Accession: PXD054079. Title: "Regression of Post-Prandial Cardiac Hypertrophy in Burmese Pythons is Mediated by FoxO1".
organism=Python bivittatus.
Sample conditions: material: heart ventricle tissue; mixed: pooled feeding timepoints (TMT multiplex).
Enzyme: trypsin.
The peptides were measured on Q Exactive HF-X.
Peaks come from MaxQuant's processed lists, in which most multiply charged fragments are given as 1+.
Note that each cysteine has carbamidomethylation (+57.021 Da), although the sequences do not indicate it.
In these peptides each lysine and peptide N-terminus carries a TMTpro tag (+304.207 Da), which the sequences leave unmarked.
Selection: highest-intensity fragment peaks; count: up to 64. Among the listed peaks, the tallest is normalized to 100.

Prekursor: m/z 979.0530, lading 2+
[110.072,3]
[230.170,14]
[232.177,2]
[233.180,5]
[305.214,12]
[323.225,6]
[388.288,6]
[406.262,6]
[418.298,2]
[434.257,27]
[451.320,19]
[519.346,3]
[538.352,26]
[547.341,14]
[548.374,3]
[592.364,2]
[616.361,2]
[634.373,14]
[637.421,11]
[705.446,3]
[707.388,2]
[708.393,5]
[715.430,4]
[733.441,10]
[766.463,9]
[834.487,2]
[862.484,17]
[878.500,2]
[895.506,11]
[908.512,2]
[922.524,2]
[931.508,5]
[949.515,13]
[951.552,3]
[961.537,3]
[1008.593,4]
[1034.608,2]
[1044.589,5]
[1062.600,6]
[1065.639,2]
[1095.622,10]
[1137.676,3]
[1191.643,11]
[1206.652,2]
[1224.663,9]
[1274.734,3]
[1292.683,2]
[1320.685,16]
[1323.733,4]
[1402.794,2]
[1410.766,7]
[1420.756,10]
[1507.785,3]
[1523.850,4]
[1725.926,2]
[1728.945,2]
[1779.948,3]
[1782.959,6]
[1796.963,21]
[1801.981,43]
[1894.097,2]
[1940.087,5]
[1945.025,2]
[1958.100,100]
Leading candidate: EISVESIEEVSK [99%]
Chemical formula: C73[13C]14H147N15[15N]4O30 | Precursor mass error: +0.1 ppm | Bond coverage: 11 of 11 | Neutral mass: 1956.091 Da | Stretches of unproven order: none
Matched peaks:
451.320: y1+
538.352: y2+
637.421: y3+
766.463: y4+
895.506: y5+
1008.593: y6+
1095.622: y7+
1224.663: y8+
1323.733: y9+
1410.766: y10+
1523.850: y11+
434.257: b1+
547.341: b2+
634.373: b3+
733.441: b4+
862.484: b5+
949.515: b6+
1062.600: b7+
1191.643: b8+
1320.685: b9+
1206.652: y8-H2O+
616.361: b3-H2O+
715.430: b4-H2O+
931.508: b6-H2O+
1044.589: b7-H2O+
406.262: a1+
519.346: a2+
705.446: a4+
834.487: a5+
1034.608: a7+
1292.683: a9+
305.214: intact tag